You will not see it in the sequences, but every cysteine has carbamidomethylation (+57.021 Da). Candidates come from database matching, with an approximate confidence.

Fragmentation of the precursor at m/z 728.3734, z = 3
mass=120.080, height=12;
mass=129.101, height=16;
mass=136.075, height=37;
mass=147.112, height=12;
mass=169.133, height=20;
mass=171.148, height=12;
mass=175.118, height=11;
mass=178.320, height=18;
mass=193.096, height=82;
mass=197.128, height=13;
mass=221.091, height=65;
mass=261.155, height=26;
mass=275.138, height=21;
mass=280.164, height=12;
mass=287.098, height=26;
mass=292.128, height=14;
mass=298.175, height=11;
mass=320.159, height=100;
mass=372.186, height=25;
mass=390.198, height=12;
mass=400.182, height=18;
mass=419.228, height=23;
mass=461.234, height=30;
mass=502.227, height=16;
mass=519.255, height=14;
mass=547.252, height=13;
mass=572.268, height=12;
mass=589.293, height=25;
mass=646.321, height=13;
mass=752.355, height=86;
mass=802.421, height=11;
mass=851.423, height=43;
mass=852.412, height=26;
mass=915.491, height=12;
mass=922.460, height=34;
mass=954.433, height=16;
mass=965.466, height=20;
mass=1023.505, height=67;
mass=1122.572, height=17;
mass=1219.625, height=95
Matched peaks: [(147.112, "y1"), (261.155, "y2"), (390.198, "y3"), (461.234, "y4"), (589.293, "y5"), (752.355, "y6"), (851.423, "y7"), (922.460, "y8"), (1023.505, "y9"), (1122.572, "y10"), (1219.625, "y11"), (221.091, "b2"), (320.159, "b3"), (419.228, "b4"), (129.101, "y1-H2O"), (372.186, "y3-H2O"), (572.268, "y5-NH3"), (193.096, "a2"), (169.133, "internal PV-CO"), (197.128, "internal PV"), (280.164, "internal PVT-H2O"), (292.128, "internal YQ"), (298.175, "internal PVT"), (120.080, "imm(F)"), (136.075, "imm(Y)")]
Best hit: GYVVFNGNLPVTAVYQAENK 99%
Elemental formula: C100H151N25O30
Matched intensity: 78%
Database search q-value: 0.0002
Order not fixed by the main ion series: G1-Y2, F5-L9

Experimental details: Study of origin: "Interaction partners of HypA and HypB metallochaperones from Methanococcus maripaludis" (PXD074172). Sample organism: Methanococcus maripaludis. Sample details: material: Strep-Tactin affinity-purified protein complexes. Digestion: trypsin. Mass spectrometer used: Orbitrap Fusion Lumos.